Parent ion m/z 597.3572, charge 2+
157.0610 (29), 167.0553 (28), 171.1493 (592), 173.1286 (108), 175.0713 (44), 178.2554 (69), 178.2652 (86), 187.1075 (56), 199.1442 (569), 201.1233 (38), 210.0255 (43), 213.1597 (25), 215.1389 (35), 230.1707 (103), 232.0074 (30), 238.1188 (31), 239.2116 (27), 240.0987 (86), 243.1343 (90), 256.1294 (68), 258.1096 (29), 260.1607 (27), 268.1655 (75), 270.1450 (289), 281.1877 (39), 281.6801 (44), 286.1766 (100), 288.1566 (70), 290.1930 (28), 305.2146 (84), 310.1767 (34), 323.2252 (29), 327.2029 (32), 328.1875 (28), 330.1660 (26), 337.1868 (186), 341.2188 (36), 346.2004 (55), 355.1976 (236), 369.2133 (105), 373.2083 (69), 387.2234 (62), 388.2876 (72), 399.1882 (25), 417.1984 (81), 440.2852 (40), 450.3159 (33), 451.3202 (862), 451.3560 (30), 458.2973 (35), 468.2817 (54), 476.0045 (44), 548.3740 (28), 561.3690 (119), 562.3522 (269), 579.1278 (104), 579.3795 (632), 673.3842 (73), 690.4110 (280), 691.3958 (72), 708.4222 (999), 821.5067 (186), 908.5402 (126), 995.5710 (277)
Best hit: VVSSIEQK(tmtpro), very strong
PTMs: a TMTpro tag on K8
Elemental formula: C46[13C]7H93N11[15N]2O17
Measured neutral mass: 1192.700 Da
Order taken from the database: none
Assigned peaks:
708.42,y3+
451.32,y1+
579.38,y2+
171.15,a2+
199.14,b2+
270.15,internal SSI-H2O
690.41,y3-H2O+
995.57,y6+
562.35,y2-NH3+
355.20,b4-H2O+
821.51,y4+
908.54,y5+
561.37,y2-H2O+
173.13,internal SI-CO
286.18,b3+
243.13,internal IE
240.10,internal EQ-H2O
305.21,intact tag
417.20,internal SSIE
268.17,b3-H2O+
691.40,y3-NH3+
288.16,internal SSI
373.21,b4+
387.22,internal VSSI
187.11,internal VS
468.28,b5-H2O+
175.07,internal SS
201.12,internal SI
215.14,internal IE-CO
258.11,internal EQ
157.06,internal SS-H2O
330.17,internal SIE

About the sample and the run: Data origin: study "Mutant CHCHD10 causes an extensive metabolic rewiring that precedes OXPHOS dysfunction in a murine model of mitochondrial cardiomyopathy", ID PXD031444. Taxon: Mus musculus. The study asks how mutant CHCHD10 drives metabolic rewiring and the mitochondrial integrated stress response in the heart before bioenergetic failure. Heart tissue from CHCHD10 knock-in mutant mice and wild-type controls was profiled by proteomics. Recorded for this sample: material: heart. The proteins were cleaved with trypsin. Spectra from Orbitrap Fusion Lumos, fragmentation method HCD.